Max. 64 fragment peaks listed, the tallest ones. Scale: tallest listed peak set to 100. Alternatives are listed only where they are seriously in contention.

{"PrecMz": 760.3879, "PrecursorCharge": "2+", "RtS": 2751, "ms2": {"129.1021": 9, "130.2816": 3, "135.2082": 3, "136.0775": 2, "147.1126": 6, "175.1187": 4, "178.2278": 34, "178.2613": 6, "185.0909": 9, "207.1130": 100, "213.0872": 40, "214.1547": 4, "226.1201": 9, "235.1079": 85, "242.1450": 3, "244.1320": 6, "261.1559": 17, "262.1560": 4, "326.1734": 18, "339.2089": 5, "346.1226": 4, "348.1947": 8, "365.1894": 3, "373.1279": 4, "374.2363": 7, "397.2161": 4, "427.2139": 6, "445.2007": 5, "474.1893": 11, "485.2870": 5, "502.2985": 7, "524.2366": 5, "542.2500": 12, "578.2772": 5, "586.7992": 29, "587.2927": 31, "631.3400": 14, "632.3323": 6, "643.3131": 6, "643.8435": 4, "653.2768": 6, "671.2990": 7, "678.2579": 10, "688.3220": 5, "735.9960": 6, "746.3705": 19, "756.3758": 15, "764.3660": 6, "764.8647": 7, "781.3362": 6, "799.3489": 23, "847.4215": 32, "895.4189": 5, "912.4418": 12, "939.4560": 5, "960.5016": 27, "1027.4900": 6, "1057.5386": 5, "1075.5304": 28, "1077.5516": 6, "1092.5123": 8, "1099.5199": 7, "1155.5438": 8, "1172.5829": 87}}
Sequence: SFLPDLTDEQINK, very high
Calculated monoisotopic mass: 1518.7566 Da
Matched intensity: 65%
Cleavages seen: 11 of 12
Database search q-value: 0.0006
Observed mass: 1518.761 Da
Termini: one end was not made by the enzyme
Order taken from the database: S1-F2
Matched peaks:
y1-H2O	129.1021
y1	147.1126
internal PD-CO	185.0909
a2	207.1130
internal PD	213.0872
b2	235.1079
y2-NH3	244.1320
y2	261.1559
internal LPD	326.1734
internal TDE	346.1226
b3	348.1947
y3	374.2363
y4	502.2985
internal PDLTD	542.2500
y10-NH3++	578.2772
y10++	586.7992
y5	631.3400
y6	746.3705
y7	847.4215
y8	960.5016
y9	1075.5304
y10-NH3	1155.5438
y10	1172.5829

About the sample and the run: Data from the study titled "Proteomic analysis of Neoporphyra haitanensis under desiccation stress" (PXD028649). The material is from Pyropia haitanensis. Sample conditions: material: thalli; treatment: hydrated (control). Protein digestion was performed with trypsin. Instrument: Orbitrap Fusion Lumos; fragmentation: HCD.